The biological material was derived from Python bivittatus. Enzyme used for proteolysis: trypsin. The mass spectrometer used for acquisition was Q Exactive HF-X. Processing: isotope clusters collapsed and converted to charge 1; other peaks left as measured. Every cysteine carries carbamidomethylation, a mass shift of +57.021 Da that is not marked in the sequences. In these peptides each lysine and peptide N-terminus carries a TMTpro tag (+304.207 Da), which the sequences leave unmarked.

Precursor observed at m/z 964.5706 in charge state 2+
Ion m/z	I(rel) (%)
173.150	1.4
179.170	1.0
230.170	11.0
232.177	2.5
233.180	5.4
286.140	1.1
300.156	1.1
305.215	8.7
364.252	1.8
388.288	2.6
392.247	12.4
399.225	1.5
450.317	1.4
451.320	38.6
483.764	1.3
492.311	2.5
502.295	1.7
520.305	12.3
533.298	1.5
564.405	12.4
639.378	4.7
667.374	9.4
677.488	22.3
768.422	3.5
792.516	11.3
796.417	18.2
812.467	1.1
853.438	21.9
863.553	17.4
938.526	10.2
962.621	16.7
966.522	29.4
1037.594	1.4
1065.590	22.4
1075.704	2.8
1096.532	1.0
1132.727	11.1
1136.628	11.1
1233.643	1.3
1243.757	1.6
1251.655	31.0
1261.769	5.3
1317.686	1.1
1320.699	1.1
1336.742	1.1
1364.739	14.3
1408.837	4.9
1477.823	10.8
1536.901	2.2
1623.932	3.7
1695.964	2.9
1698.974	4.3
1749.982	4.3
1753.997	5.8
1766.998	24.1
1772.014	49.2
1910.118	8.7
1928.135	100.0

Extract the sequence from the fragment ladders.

The precursor at m/z 964.5706 with charge 2+ has a neutral mass of 1927.127 Da.

With water plus a proton (19.018) as the starting point, the y ladder from the C-terminus reads:
y1 451.320: +432.302 = K(+304.21)
y2 564.405: +113.085 = L/I
y3 677.488: +113.083 = L/I
y4 792.516: +115.028 = D
y5 863.553: +71.037 = A
y6 962.621: +99.068 = V
y7 1075.704: +113.083 = L/I
y8 1132.727: +57.023 = G
y9 1261.769: +129.042 = E
y10 1408.837: +147.068 = F
y11 1536.901: +128.064 = Q
Step from the final y ion to the whole peptide (MH+): 391.23 = S with the terminal +304.21

b ions, from the N-terminus, starting at a proton (1.007):
b1 392.247: +391.240 = S with the terminal +304.21
b2 520.305: +128.058 = Q
b3 667.374: +147.069 = F
b4 796.417: +129.043 = E
b5 853.438: +57.021 = G
b6 966.522: +113.084 = L/I
b7 1065.590: +99.068 = V
b8 1136.628: +71.038 = A
b9 1251.655: +115.027 = D
b10 1364.739: +113.084 = L/I
b11 1477.823: +113.084 = L/I
Step from the final b ion to the whole peptide (MH+ - H2O): 432.30 = K(+304.21)

Matched to SQFEGIVADLIK, 1927.128 Da calc. Caveat: nothing in these steps tells L from I.

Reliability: 99%
What each peak is: 1928.135 -> p | 451.320 -> y1 | 1251.655 -> b9 | 966.522 -> b6 | 1065.590 -> b7 | 677.488 -> y3 | 853.438 -> b5 | 796.417 -> b4 | 863.553 -> y5 | 962.621 -> y6 | 1364.739 -> b10 | 564.405 -> y2 | 392.247 -> b1 | 520.305 -> b2 | 792.516 -> y4 | 1136.628 -> b8 | 1132.727 -> y8 | 1477.823 -> b11 | 938.526 -> a6 | 667.374 -> b3 | 305.215 -> intact tag | 1261.769 -> y9 | 1408.837 -> y10 | 639.378 -> a3 | 768.422 -> a4 | 1075.704 -> y7 | 492.311 -> a2 | 1536.901 -> y11 | 364.252 -> a1 | 502.295 -> b2-18 | 1243.757 -> y9-18 | 399.225 -> internal EGIV | 1037.594 -> a7 | 1233.643 -> b9-18 | 286.140 -> internal VAD | 300.156 -> internal EGI | 1336.742 -> a10